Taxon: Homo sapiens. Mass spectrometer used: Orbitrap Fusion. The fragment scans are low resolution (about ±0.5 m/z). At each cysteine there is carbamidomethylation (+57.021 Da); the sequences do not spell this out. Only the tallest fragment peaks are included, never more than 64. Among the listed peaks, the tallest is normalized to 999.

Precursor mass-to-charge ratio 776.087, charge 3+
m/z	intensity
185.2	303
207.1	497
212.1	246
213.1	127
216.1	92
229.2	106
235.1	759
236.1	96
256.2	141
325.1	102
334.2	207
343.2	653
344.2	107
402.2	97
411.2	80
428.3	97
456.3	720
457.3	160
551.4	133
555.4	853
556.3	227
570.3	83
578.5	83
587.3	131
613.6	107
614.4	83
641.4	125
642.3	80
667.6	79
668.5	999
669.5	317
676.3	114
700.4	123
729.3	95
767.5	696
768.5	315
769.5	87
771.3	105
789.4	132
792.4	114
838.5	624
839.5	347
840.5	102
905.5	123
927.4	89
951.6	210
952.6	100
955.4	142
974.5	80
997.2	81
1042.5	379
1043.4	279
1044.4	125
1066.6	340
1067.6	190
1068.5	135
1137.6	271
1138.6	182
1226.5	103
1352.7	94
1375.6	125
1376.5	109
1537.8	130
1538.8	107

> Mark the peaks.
{"185.2": "y1", "207.1": "a2", "216.1": "b4++", "235.1": "b2", "256.2": "y2", "325.1": "y3-H2O", "334.2": "b3", "343.2": "y3", "456.3": "y4", "457.3": "y4 isotope", "555.4": "y5", "556.3": "y5 isotope", "667.6": "y13-H2O++", "668.5": "y6", "669.5": "y6 isotope", "676.3": "b6", "767.5": "y7", "768.5": "y7 isotope", "771.3": "b16-H2O++ or b7-H2O", "789.4": "b7", "838.5": "y8", "839.5": "y8 isotope", "951.6": "y9", "952.6": "y9 isotope", "974.5": "b10", "997.2": "y20++", "1066.6": "y10", "1067.6": "y10 isotope", "1137.6": "y11", "1138.6": "y11 isotope", "1352.7": "y13", "1375.6": "b14", "1376.5": "b14 isotope", "1537.8": "y16", "1538.8": "y16 isotope"}

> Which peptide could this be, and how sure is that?
SFVPNMIGGASQADLAVLVISAR(+10.01) 0.99

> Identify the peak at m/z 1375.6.
The peak at m/z 1375.6 is b14: the first 14 residues (SFVPNMIGGASQAD), charge 1+.

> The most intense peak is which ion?
Assignment for m/z 668.5: y6, i.e. the last 6 residues (LVISAR), charge 1+.